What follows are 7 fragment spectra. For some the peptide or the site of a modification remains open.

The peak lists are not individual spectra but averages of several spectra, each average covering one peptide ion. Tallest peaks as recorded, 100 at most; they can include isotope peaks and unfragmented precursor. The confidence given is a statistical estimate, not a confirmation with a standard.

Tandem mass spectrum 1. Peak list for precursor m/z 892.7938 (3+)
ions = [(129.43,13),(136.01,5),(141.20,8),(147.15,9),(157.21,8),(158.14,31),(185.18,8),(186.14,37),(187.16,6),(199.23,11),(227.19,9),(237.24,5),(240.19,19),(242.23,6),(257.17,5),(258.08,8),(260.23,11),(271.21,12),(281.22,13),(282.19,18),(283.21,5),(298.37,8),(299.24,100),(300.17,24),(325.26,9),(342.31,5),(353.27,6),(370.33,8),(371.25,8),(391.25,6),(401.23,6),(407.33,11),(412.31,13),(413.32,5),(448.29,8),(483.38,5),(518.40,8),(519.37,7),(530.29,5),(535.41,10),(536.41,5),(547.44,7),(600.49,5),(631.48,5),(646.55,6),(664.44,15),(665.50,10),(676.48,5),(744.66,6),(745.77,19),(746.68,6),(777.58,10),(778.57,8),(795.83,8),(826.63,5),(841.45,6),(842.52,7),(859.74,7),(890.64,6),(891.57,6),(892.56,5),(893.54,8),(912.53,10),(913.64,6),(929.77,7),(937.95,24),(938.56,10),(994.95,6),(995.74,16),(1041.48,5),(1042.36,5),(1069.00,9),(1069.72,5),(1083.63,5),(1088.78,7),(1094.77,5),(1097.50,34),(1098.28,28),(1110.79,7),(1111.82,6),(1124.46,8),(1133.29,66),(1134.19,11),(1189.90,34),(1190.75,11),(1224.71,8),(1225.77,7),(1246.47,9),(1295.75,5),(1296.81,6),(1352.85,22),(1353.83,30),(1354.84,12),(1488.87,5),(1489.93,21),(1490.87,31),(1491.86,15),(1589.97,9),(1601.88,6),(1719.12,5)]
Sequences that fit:
#1 NALLAGFDGVEVHGAN(deam)GYLIEQFLK (0.98)
Stretches of unproven order: N1-A2, G9-E11, A15-N16, G17-Y18
Fragment assignments: y1 = 147.15 | y2 = 260.23 | y3 = 407.33 | y4 = 535.41 | y5 = 664.44 | y6 = 777.58 | y7 = 890.64 | y9 = 1110.79 | y11 = 1296.81 | y12 = 1353.83 | y13 = 1490.87 | y13 2+ = 745.77 | y14 = 1589.97 | y17 2+ = 937.95 | y18 2+ = 995.74 | y19 2+ = 1069.00 | y20 2+ = 1097.50 | y21 2+ = 1133.29 | y22 2+ = 1189.90 | y23 2+ = 1246.47 | b2 = 186.14 | b3 = 299.24 | b4 = 412.31 | b5 = 483.38 | y4-NH3 = 518.40 | b3-H2O = 281.22 | b3-NH3 = 282.19 | b9-H2O = 841.45 | b9-NH3 = 842.52 | a2 = 158.14 | a3 = 271.21 | Y immonium = 136.01 | y9 M+1 = 1111.82 | y12 M+1 = 1354.84 | y13 M+1 = 1491.86

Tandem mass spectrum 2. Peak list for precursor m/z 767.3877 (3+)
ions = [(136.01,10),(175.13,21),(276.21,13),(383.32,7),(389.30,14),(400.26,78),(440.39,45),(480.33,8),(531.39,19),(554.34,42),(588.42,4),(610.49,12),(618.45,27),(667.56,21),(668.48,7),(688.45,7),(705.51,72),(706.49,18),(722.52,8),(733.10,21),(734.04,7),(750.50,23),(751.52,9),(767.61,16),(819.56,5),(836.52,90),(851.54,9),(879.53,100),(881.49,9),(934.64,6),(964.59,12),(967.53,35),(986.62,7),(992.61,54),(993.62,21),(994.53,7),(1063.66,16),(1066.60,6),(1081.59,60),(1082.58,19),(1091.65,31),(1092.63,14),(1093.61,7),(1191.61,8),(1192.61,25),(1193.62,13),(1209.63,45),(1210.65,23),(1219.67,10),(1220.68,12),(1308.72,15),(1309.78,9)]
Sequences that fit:
#1 RAGDPGPVEIVQNMMSSAALTR (0.99)
Stretches of unproven order: R1-D4, P5-G6, P7-V8
Fragment assignments: y1 = 175.13 | y2 = 276.21 | y3 = 389.30 | y5 = 531.39 | y6 = 618.45 | y7 = 705.51 | y8 = 836.52 | y9 = 967.53 | y10 = 1081.59 | y11 = 1209.63 | y12 = 1308.72 | b4 = 400.26 | b6 = 554.34 | b8 = 750.50 | b9 = 879.53 | b9 2+ = 440.39 | b10 = 992.61 | b11 = 1091.65 | b12 = 1219.67 | b12 2+ = 610.49 | b13 2+ = 667.56 | b14 2+ = 733.10 | y7-NH3 = 688.45 | y8-NH3 = 819.56 | y11-H2O = 1191.61 | y11-NH3 = 1192.61 | b4-NH3 = 383.32 | b5-NH3 = 480.33 | a8 = 722.52 | a9 = 851.54 | a10 = 964.59 | y7 M+1 = 706.49 | b8 M+1 = 751.52 | b10 M+1 = 993.62 | y10 M+1 = 1082.58 | b11 M+1 = 1092.63 | y11-NH3 M+1 = 1193.62 | y11 M+1 = 1210.65 | y12 M+1 = 1309.78

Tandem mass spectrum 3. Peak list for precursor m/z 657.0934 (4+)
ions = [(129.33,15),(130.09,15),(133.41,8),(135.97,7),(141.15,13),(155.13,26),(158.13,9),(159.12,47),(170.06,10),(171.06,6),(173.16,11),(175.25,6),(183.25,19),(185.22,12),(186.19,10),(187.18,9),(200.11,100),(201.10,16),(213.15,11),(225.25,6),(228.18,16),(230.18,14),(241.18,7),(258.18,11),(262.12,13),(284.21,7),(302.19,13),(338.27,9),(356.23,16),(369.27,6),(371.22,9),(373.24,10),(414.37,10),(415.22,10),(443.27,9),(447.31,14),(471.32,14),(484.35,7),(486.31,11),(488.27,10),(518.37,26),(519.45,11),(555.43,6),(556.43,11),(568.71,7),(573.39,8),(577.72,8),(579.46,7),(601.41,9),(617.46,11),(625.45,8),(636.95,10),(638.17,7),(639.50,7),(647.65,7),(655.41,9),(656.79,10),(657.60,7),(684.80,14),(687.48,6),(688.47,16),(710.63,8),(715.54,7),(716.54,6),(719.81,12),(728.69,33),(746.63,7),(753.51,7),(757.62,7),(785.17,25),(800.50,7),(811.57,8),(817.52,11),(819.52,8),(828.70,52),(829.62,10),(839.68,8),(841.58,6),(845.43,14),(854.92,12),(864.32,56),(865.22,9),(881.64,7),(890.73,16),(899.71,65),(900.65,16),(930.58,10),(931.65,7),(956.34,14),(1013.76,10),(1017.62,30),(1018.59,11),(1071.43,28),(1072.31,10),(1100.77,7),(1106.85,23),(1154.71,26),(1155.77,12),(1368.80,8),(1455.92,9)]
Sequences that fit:
#1 NIWADDLAASLSTLHSLEAVAGKDK (0.99)
Stretches of unproven order: N1-I2, T13-L14, G22-K23, D24-K25
Fragment assignments: y2 = 262.12 | y4 = 447.31 | y5 = 518.37 | y6 = 617.46 | y7 = 688.47 | y8 = 817.52 | y9 = 930.58 | y10 = 1017.62 | y11 = 1154.71 | y13 = 1368.80 | y13 2+ = 684.80 | y14 = 1455.92 | y14 2+ = 728.69 | y15 2+ = 785.17 | y16 2+ = 828.70 | y17 2+ = 864.32 | y18 2+ = 899.71 | y19 2+ = 956.34 | y20 2+ = 1013.76 | y21 2+ = 1071.43 | y22 2+ = 1106.85 | b2 = 228.18 | b3 = 414.37 | b6 = 715.54 | y3-NH3 = 373.24 | y16-H2O 2+ = 819.52 | y18-H2O 2+ = 890.73 | b16-H2O 2+ = 839.68 | a2 = 200.11 | W immonium = 159.12 | y5 M+1 = 519.45 | y10 M+1 = 1018.59 | y11 M+1 = 1155.77

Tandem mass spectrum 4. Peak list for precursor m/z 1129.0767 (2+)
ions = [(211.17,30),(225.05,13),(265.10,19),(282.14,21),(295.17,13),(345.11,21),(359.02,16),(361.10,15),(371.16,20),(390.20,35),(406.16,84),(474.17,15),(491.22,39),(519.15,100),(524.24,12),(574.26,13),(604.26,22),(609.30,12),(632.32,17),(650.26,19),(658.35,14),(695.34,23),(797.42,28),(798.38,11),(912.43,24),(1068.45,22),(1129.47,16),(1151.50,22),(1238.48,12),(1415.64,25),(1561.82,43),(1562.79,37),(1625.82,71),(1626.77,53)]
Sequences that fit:
#1 LIYELPLAEM(ox)VGDFFDQLK (0.90)
Stretches of unproven order: L1-Y3, P6-L7, A8-M10, V11-G12, F15-K19
Fragment assignments: y5 = 650.26 | y6 = 797.42 | y7 = 912.43 | y9 = 1068.45 | y12 = 1415.64 | y14 = 1625.82 | b3 = 390.20 | b4 = 519.15 | b5 = 632.32 | y3-NH3 = 371.16 | a4 = 491.22 | a5 = 604.26 | y6 M+1 = 798.38 | y14 M+1 = 1626.77

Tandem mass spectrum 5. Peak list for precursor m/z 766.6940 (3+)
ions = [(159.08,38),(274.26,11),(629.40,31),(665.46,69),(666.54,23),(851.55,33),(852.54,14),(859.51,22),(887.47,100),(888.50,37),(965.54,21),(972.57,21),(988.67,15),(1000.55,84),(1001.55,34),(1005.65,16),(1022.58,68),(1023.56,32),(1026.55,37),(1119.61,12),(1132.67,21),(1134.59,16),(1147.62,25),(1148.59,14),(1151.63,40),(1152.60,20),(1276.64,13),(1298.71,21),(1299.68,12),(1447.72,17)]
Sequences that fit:
#1 LRDEDEELFEGNWVEYVR (0.99)
Stretches of unproven order: L1-D5, V14-Y16, V17-R18
Fragment assignments: y2 = 274.26 | y5 = 665.46 | y6 = 851.55 | y7 = 965.54 | y8 = 1022.58 | y9 = 1151.63 | y10 = 1298.71 | b5 = 629.40 | b7 = 887.47 | b8 = 1000.55 | b9 = 1147.62 | b10 = 1276.64 | b12 = 1447.72 | y8-NH3 = 1005.65 | y9-NH3 = 1134.59 | a7 = 859.51 | a8 = 972.57 | a9 = 1119.61 | W immonium = 159.08 | y5 M+1 = 666.54 | y6 M+1 = 852.54 | b7 M+1 = 888.50 | b8 M+1 = 1001.55 | y8 M+1 = 1023.56 | b9 M+1 = 1148.59 | y9 M+1 = 1152.60 | y10 M+1 = 1299.68

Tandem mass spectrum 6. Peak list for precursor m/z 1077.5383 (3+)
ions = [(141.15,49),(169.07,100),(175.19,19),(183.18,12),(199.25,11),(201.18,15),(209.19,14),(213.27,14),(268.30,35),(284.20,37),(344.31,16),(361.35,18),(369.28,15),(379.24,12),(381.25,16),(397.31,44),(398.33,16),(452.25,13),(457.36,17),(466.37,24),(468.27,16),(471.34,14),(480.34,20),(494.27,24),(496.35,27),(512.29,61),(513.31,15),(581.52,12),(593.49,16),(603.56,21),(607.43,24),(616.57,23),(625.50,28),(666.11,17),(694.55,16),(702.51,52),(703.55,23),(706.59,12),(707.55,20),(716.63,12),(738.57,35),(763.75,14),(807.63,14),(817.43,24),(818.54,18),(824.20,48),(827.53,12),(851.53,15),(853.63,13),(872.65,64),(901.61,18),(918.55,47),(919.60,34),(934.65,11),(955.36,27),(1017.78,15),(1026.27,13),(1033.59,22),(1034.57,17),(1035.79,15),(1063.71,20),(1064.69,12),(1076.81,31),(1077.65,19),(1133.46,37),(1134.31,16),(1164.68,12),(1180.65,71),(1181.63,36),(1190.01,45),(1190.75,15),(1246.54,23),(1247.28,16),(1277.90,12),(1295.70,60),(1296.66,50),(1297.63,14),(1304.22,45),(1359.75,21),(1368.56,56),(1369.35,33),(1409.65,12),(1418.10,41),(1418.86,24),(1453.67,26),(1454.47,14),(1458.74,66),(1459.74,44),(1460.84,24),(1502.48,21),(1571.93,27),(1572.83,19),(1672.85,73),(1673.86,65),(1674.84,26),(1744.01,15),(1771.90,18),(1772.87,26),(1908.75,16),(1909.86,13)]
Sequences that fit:
#1 LDPAVEDILITAAHVTLYDFDTDVNQWR (0.99)
Stretches of unproven order: L1-P3, I10-A13, V24-Q26
Fragment assignments: y1 = 175.19 | y2 = 361.35 | y5 = 702.51 | y6 = 817.43 | y7 = 918.55 | y8 = 1033.59 | y9 = 1180.65 | y10 = 1295.70 | y11 = 1458.74 | y12 = 1571.93 | y13 = 1672.85 | y14 = 1771.90 | y15 2+ = 955.36 | y19 2+ = 1133.46 | y20 2+ = 1190.01 | y21 2+ = 1246.54 | y23 2+ = 1368.56 | y24 2+ = 1418.10 | y25 2+ = 1453.67 | b4 = 397.31 | b5 = 496.35 | b6 = 625.50 | b8 = 853.63 | y2-NH3 = 344.31 | y3-H2O = 471.34 | b4-H2O = 379.24 | b6-H2O = 607.43 | a2 = 201.18 | a4 = 369.28 | y17 2+ or b19 2+ = 1026.27 | b4 M+1 = 398.33 | y5 M+1 = 703.55 | y7 M+1 = 919.60 | y8 M+1 = 1034.57 | y9 M+1 = 1181.63 | y10 M+1 = 1296.66 | y11 M+1 = 1459.74 | y12 M+1 = 1572.83 | y13 M+1 = 1673.86

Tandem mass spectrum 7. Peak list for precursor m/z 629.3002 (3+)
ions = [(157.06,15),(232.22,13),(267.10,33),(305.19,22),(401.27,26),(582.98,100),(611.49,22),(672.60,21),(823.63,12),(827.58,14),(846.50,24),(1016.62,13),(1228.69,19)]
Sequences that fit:
#1 LGFGAPDPADVM(ox)QHATSR (0.60)
Fragment assignments: y7 = 846.50 | y11 = 1228.69 | y12 2+ = 672.60 | y1-H2O = 157.06

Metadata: Species sampled: Zea mays. MS2 fragmentation method: HCD. The fragment scans are low resolution (about ±0.5 m/z).